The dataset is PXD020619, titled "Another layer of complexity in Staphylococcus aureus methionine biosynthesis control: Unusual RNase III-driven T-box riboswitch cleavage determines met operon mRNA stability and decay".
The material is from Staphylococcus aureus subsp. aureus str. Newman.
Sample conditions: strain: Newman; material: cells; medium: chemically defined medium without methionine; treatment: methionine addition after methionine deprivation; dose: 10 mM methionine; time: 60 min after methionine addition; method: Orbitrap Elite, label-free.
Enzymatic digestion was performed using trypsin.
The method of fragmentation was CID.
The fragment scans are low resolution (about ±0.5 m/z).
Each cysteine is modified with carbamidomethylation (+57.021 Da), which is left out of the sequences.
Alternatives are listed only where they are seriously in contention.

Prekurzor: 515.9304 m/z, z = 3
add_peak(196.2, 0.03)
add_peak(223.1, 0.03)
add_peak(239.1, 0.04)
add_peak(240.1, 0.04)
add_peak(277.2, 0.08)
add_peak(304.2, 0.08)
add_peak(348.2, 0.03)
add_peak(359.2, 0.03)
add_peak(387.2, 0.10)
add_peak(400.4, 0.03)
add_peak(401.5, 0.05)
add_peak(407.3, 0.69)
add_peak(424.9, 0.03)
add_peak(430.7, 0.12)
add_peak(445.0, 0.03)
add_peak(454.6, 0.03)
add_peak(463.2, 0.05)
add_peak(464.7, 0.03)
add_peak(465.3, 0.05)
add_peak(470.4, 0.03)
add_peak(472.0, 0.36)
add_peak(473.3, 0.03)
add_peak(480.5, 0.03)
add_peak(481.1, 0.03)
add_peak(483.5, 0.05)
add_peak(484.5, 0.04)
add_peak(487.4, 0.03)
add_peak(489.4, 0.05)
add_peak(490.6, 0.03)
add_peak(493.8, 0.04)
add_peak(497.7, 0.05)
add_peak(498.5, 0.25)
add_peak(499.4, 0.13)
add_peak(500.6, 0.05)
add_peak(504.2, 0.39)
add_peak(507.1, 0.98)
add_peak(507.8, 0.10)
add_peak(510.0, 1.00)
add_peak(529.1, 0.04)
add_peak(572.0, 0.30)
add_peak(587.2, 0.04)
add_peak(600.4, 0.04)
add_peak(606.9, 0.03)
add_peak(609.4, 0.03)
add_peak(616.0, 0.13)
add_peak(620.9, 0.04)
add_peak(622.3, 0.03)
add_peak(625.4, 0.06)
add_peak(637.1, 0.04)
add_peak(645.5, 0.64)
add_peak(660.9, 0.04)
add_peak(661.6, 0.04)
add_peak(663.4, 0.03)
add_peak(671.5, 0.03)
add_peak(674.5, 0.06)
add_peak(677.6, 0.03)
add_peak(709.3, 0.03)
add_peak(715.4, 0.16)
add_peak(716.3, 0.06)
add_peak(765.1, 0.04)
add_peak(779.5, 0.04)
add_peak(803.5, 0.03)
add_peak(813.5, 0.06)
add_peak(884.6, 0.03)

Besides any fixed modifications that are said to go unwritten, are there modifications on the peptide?
Negative.

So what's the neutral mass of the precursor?
1544.769 Da = 3 × (m/z − 1.00728).

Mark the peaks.
prec-H2O^3+ = 510.0, y9^2+ = 507.1, y7^2+ = 407.3, y11^2+ = 645.5, y8^2+ = 472.0, y10^2+ = 572.0, y9-H2O^2+ = 498.5, b6-H2O = 715.4, y11^3+ = 430.7, b3-NH3 or b7-H2O^2+ = 387.2, y7 = 813.5, b6-H2O 13C = 716.3, y5 = 600.4, b2-H2O = 239.1

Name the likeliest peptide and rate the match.
QQFEAEGRQPSIR (prob. 0.99)

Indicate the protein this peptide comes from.
Glutamate--tRNA ligase (gltX, A6QEI0), residues 144 to 156.

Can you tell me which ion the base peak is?
The ion prec-H2O^3+ gives the peak at m/z 510.0; it corresponds to the whole peptide after loss of water.